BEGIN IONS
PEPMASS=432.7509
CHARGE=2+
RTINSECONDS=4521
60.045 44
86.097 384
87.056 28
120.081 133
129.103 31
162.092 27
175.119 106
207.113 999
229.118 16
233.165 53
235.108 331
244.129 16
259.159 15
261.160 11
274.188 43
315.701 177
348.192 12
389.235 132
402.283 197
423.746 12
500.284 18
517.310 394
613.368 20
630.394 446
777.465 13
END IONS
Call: SFLRVDK
Probability: 85%
Also possible: anything else 15%
Modified residues: none
Precursor mass error: +0.9 ppm
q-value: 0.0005
Protein match: CMP-N-acetylneuraminate-beta-galactosamide-alpha-2,3-sialyltransferase 2 (ST3GAL2, Q16842)
Residues: 245-251
Organism: Homo sapiens
Order taken from the database: R4-K7
Peak annotations: 517.310 is y4 | 259.159 is y4(2+) | 630.394 is y5 +L | 315.701 is y5(2+) | 777.465 is y6 +F | 389.235 is y6(2+) | 235.108 is b2 +SF | 348.192 is b3 +L | 129.103 is y1-H2O | 244.129 is y2-H2O | 500.284 is y4-NH3 | 613.368 is y5-NH3 | 60.045 is a1 | 207.113 is a2 | 423.746 is p-H2O(2+) | 233.165 is internal FL-CO | 261.160 is internal FL | 86.097 is L/I immonium | 120.081 is F immonium

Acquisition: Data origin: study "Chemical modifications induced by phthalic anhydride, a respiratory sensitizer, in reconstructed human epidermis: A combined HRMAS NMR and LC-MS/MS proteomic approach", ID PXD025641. The sample material stems from Homo sapiens. The protein sample was treated with trypsin for digestion. The instrument in this experiment was Q Exactive HF.